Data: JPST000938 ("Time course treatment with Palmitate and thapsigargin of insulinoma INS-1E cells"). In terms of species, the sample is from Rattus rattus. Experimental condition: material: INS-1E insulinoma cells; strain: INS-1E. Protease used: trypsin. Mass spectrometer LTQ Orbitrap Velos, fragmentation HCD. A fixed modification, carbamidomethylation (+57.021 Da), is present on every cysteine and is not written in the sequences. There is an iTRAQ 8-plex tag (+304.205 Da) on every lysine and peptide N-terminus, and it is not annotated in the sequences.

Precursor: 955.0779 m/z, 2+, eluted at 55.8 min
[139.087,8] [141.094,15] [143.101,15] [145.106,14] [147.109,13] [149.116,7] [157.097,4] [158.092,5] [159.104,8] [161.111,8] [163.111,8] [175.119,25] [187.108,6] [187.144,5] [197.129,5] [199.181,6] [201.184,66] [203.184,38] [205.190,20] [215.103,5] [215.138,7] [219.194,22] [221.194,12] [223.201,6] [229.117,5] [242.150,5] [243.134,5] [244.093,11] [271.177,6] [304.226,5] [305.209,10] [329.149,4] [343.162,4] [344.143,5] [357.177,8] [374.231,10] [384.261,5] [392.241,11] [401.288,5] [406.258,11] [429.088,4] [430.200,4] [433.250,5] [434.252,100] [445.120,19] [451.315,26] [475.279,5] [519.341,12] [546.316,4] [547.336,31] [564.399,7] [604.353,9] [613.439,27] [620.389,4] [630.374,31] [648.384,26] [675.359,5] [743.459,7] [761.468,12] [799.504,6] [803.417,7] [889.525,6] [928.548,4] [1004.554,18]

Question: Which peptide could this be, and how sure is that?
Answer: ELTLQDVELLK
P(correct): 99%

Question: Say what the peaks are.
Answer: [(434.252, "b1"), (547.336, "b2"), (630.374, "b3-H2O"), (451.315, "y1"), (648.384, "b3"), (1004.554, "b6"), (519.341, "a2"), (761.468, "b4"), (406.258, "a1"), (305.209, "tag ion"), (357.177, "int. LQD"), (564.399, "y2"), (743.459, "b4-H2O"), (889.525, "b5"), (344.143, "int. DVE"), (620.389, "a3"), (343.162, "int. QDV")]
Probable co-eluting peptide: SM[Oxidation]AEQIEADVILLR (2+), giving y1 175.119, y3 401.288, y5 613.439, y7 799.504, y8 928.548